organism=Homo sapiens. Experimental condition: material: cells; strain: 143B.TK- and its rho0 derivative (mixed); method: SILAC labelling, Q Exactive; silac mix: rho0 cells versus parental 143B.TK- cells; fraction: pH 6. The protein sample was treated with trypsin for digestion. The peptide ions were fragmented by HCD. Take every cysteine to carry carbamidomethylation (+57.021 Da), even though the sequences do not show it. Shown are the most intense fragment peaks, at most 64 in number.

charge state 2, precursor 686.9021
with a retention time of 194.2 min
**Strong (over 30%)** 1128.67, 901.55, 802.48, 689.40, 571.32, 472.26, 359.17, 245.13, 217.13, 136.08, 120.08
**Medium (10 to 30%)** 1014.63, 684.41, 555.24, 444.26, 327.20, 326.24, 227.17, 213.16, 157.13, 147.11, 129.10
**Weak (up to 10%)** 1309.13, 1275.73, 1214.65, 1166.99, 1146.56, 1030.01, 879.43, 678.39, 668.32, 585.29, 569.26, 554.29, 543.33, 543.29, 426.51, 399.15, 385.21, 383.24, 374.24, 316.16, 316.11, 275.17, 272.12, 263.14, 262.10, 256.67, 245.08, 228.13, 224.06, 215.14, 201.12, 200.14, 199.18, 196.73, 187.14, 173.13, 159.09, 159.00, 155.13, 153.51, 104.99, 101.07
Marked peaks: 147.11 is y1 +K, 275.17 is y2 +Q, 374.24 is y3 +V, 689.40 is y6 +PFA, 802.48 is y7 +I, 901.55 is y8 +V, 1014.63 is y9 +L, 1128.67 is y10 +N, 245.13 is b2 +PF, 359.17 is b3 +N, 472.26 is b4 +L, 571.32 is b5 +V, 684.41 is b6 +I, 129.10 is y1-H2O, 554.29 is b5-NH3, 217.13 is a2, 444.26 is a4, 543.33 is a5, 678.39 is precursor-NH3++, 200.14 is NL-CO internal, 213.16 is LV internal, 228.13 is NL internal, 316.16 is PFA internal, 326.24 is LVI internal, 327.20 is NLV internal, 543.29 is PFAVQ internal, 101.07 is immonium Q, 120.08 is immonium F
Proposed peptide: PFNLVIPFAVQK [99%]
Mods: none
Precursor error: -1.3 ppm
Matched intensity: 75%
Protein: Filamin-C (FLNC, Q14315)
Residues: 1784-1795
Protein's organism: Homo sapiens
Observed mass: 1371.790 Da